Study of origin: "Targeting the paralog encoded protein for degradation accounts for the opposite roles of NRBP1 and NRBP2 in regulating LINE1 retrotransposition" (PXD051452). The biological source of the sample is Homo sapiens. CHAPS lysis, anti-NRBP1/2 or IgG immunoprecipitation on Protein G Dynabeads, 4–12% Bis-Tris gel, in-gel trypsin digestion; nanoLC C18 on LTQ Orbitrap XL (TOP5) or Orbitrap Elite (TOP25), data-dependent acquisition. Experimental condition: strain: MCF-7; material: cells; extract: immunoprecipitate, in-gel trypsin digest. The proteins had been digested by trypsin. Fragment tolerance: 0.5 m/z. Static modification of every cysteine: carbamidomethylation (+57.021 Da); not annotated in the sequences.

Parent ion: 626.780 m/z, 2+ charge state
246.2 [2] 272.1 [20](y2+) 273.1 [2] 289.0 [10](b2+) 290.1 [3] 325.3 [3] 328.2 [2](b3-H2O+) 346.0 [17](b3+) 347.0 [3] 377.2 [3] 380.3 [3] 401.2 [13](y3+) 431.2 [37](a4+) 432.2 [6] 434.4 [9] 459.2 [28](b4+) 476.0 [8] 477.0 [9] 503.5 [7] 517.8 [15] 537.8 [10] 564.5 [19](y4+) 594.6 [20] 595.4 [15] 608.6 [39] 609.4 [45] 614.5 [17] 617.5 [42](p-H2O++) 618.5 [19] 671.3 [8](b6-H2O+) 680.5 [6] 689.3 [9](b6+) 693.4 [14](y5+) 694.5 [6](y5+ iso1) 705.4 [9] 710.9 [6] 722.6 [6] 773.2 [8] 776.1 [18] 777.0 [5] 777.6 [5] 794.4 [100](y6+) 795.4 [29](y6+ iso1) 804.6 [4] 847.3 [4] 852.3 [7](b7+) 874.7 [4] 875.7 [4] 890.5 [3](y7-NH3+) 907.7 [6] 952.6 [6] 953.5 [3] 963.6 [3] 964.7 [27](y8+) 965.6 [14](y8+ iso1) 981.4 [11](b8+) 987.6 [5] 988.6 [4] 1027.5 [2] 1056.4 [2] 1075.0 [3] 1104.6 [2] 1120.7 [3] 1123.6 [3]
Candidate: (ac)-DMGITEYEPR [75%]; alternatively other [25%]
Precursor neutral mass: 1251.545 Da